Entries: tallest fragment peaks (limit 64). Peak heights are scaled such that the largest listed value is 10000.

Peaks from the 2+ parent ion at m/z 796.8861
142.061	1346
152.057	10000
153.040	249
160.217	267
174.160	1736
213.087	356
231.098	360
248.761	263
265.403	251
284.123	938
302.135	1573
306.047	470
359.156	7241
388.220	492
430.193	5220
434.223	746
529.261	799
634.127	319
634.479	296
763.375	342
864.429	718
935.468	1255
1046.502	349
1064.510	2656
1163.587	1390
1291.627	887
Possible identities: {"[Formyl]-TTAGAVEATSEITEGK": 0.85, "none of these": 0.15}
Chemical formula: C65H109N17O29
Calculated mass: 1591.7577 Da
Matched intensity: 60%
Organism: Caenorhabditis elegans
Precursor neutral mass: 1591.758 Da
Explained peaks: b2-H2O 213.087; b2 231.098; b3-H2O 284.123; b3 302.135; b4 359.156; b5 430.193; y4 434.223; b6 529.261; y8 864.429; y9 935.468; y10-H2O 1046.502; y10 1064.510; y11 1163.587; y13 1291.627

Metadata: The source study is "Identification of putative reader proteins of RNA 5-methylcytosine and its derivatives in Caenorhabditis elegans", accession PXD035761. The sample is from Caenorhabditis elegans. Sample details: material: whole worm lysate, RNA bait pulldown; time: gravid adult; medium: NGM plates with E. coli HB101. The digestion used trypsin. Run on Q Exactive. Fragments with a clear isotope pattern were recalculated as singly charged ions.